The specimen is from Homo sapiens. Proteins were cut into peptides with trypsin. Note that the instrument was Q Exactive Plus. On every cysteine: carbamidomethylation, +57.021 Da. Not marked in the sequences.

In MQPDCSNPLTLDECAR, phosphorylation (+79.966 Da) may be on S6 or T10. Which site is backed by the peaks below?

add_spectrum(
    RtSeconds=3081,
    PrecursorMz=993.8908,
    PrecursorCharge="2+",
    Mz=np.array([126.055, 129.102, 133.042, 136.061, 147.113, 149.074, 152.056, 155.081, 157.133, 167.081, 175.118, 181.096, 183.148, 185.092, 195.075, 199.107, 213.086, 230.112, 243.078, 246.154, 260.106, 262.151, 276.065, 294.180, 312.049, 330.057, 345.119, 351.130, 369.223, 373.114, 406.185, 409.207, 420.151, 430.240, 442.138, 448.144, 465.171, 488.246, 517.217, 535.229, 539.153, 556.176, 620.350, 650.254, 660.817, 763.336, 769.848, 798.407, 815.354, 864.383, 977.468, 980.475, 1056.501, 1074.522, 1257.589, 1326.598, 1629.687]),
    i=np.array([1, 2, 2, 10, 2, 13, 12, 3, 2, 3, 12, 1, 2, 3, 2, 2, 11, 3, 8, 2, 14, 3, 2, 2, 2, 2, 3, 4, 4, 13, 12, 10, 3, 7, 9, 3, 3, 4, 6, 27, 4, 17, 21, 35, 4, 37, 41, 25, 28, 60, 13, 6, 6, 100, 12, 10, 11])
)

MQPDCS[Phospho]NPLTLDECAR, modified at S6. The site that agrees with y7+ at 864.383, y8+ at 977.468 and y9+ at 1074.522 is S6 and not T10.

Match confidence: 99%
Labelled peaks: 133.042 [imm(C(cam))] | 175.118 [y1+] | 185.092 [internal-PD-CO] | 213.086 [internal-PD] | 243.078 [b2-NH3+] | 246.154 [y2+] | 260.106 [b2+] | 276.065 [internal-DC] | 373.114 [internal-PDC] | 406.185 [y3+] | 517.217 [y4-H2O+] | 535.229 [y4+] | 650.254 [y5+] | 763.336 [y6+] | 815.354 [y14-H3PO4++] | 864.383 [y7+] | 977.468 [y8+] | 1056.501 [y9-H2O+] | 1074.522 [y9+] | 1257.589 [y11-H3PO4+] | 1629.687 [y14-H3PO4+]